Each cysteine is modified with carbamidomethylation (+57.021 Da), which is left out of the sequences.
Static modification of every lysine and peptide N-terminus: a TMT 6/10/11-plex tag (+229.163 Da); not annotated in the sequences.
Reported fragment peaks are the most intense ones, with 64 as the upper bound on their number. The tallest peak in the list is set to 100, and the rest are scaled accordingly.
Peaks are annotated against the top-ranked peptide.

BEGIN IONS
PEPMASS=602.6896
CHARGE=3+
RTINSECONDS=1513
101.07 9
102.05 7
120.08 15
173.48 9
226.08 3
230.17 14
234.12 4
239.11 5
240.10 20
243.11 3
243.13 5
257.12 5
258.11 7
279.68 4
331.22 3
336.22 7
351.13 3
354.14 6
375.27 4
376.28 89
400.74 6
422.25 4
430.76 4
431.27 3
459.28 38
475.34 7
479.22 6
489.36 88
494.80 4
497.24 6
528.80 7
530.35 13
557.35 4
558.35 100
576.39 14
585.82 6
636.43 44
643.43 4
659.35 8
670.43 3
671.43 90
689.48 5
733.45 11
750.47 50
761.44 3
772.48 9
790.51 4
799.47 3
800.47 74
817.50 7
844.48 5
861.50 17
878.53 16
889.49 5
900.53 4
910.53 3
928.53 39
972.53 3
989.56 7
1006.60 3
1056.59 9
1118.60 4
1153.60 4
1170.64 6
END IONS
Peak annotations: b3 at 558.35; b4 at 671.43; y1 at 376.28; y2 at 489.36; b5 at 800.47; y4 at 750.47; y3 at 636.43; b6 at 928.53; b2 at 459.28; int. EQ-H2O at 240.10; y5-NH3 at 861.50; y5 at 878.53; immonium F at 120.08; intact tag at 230.17; a3 at 530.35; y4-NH3 at 733.45; a5 at 772.48; b7 at 1056.59; immonium Q at 101.07; y6-NH3 at 989.56; immonium E at 102.05; int. EQ at 258.11; b8 at 1170.64; int. QQ at 257.12; int. LE at 243.13; a6 at 900.53; b8-NH3 at 1153.60; y7-NH3 at 1118.60; b6-H2O at 910.53; int. QN at 243.11; b1 at 331.22; y6 at 1006.60
Interpretation: TQVLEQQNFLK
Estimated confidence: high
Chemical formula: C76[13C]8H138N18[15N]2O23 | Theoretical neutral mass: 1805.0453 Da | Precursor mass error: +0.9 ppm | Explained intensity: 83% | Bond coverage: 10 of 10 | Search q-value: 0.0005 | Precursor neutral mass: 1805.047 Da | Order taken from the database: none

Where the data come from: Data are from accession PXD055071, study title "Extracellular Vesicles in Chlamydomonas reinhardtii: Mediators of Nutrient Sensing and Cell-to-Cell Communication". Species sampled: Chlamydomonas reinhardtii. The protein sample was treated with trypsin for digestion. Instrument: Orbitrap Fusion; fragmentation: HCD.